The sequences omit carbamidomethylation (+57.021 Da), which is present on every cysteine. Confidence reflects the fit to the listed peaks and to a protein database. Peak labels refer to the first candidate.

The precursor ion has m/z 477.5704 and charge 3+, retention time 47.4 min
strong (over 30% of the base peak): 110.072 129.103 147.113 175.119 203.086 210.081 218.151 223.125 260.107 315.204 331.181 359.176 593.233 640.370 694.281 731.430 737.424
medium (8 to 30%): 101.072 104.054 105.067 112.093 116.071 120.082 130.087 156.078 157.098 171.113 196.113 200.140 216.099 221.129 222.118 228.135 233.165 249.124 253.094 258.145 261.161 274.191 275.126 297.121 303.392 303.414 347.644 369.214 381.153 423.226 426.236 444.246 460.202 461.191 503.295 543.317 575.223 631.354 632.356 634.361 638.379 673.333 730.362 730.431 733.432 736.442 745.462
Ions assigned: imm Q 101.07, imm H 110.07, y1-H2O+ 129.10, y1-NH3+ 130.09, y1+ 147.11, a2+ 171.11, y2-H2O+ 200.14, y2+ 218.15, y3+ 315.20, b6++ 347.64, y7++ 369.21, DHQ internal 381.15, PPVE internal 423.23, y4-H2O+ 426.24, y4+ 444.25, y5+ 543.32, PDHQD internal 593.23, y6+ 640.37, b6+ 694.28, y7+ 737.42
Proposed peptide: TPDHQDPPVEPAK 0.99
Chemical formula: C62H95N17O22
Cleavages seen: 7 of 12
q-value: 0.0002
Precursor neutral mass: 1429.689 Da

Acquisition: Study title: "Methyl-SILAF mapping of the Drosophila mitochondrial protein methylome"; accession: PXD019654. The sample derives from Drosophila melanogaster. Digestion was done with trypsin. Ions fragmented via HCD.